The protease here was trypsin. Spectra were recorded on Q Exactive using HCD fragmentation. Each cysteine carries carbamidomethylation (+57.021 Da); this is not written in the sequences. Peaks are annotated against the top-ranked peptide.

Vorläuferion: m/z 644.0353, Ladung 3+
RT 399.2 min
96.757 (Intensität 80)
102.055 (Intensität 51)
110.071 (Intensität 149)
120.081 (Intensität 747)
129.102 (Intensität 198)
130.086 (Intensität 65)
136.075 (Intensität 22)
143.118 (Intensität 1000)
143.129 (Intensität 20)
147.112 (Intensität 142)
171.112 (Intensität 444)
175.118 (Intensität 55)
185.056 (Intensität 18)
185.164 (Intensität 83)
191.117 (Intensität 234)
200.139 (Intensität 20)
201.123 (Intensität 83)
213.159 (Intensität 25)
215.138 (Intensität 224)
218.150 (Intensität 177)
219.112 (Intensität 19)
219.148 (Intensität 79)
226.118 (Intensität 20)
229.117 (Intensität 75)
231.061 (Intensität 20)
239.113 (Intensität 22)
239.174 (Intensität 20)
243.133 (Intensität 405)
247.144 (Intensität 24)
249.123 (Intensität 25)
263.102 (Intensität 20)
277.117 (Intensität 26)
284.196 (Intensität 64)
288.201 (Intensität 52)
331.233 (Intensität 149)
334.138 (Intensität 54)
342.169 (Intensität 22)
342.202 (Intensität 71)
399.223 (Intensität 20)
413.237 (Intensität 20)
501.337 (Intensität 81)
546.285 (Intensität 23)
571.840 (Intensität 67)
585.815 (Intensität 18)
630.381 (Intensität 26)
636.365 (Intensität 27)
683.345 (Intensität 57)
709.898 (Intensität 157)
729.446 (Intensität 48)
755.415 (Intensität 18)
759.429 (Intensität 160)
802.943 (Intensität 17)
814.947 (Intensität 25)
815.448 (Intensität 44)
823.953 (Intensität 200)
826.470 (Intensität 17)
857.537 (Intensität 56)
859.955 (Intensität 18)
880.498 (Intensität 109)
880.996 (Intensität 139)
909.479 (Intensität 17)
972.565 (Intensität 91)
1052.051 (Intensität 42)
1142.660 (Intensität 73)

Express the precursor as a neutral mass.
It comes to 1929.084 Da, via (m/z − 1.00728) × 3.

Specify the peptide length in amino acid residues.
It contains 18 residues.

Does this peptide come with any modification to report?
No, none.

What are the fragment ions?
147.112 = y1, 218.150 = y2, 331.233 = y3, 501.337 = y5, 630.381 = y6, 729.446 = y7, 857.537 = y8, 972.565 = y9, 1142.660 = y11, 571.840 = y11 2+, 636.365 = y12 2+, 709.898 = y13 2+, 759.429 = y14 2+, 823.953 = y15 2+, 880.498 = y16 2+, 171.112 = b2, 284.196 = b3, 413.237 = b4, 129.102 = y1-H2O, 130.086 = y1-NH3, 200.139 = y2-H2O, 201.123 = y2-NH3, 814.947 = y15-H2O 2+, 815.448 = y15-NH3 2+, 143.118 = a2, 185.164 = VI-CO internal, 213.159 = VI internal, 215.138 = IE-CO internal, 219.148 = VF-CO internal, 229.117 = EV internal, 243.133 = IE internal, 247.144 = VF internal, 249.123 = FE-CO internal, 277.117 = FE internal, 334.138 = FEG internal, 342.202 = VIE internal, 399.223 = VEGI internal, 102.055 = immonium E, 120.081 = immonium F, 880.996 = y16 2+ isotope

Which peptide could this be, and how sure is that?
AVIEVFEGLDKVEGILAK
Estimated confidence: very high

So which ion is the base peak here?
m/z 143.118 is identified as a2, representing the first 2 residues (AV), charge 1+, minus CO.

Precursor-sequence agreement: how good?
The calculated value is m/z 644.0347, and the resulting error is +0.9 ppm.